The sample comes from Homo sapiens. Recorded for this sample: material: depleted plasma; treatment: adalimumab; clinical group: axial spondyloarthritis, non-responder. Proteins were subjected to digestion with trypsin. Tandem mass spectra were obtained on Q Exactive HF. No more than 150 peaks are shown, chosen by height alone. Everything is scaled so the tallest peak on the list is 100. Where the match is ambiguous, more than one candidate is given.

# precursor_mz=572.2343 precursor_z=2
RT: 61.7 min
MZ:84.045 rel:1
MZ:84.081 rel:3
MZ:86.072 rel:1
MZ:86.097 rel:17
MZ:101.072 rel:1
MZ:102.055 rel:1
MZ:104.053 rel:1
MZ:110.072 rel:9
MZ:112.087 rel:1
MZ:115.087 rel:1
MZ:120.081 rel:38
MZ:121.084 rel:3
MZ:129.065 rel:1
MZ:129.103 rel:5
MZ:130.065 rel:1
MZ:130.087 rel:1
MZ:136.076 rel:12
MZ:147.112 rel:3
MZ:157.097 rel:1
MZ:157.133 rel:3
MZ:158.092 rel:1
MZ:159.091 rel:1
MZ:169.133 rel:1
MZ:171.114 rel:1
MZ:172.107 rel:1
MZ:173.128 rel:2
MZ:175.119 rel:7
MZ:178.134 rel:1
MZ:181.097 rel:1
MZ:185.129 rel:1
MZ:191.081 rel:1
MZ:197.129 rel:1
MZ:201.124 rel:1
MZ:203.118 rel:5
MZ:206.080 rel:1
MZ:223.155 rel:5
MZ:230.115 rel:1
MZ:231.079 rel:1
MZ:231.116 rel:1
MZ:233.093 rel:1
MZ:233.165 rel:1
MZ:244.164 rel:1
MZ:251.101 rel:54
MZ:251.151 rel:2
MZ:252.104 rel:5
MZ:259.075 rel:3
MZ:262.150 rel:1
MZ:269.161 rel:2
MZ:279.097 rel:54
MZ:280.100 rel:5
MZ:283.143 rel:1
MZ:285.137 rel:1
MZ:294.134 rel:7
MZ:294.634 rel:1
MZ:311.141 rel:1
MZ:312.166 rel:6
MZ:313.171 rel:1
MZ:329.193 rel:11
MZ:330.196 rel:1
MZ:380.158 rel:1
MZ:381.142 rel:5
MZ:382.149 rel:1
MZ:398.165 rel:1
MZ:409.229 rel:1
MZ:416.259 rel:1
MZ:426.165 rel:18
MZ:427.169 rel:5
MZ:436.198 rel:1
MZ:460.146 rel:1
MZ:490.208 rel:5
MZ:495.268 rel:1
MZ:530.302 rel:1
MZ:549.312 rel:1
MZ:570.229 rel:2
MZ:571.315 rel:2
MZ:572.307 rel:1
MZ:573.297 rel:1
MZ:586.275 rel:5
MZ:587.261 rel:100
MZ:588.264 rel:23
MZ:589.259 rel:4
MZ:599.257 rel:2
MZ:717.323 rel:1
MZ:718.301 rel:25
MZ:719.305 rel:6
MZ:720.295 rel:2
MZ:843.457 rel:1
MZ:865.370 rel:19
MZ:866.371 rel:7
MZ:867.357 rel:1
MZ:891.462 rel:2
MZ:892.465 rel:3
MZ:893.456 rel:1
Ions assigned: no assignments
Interpretation: no reliable match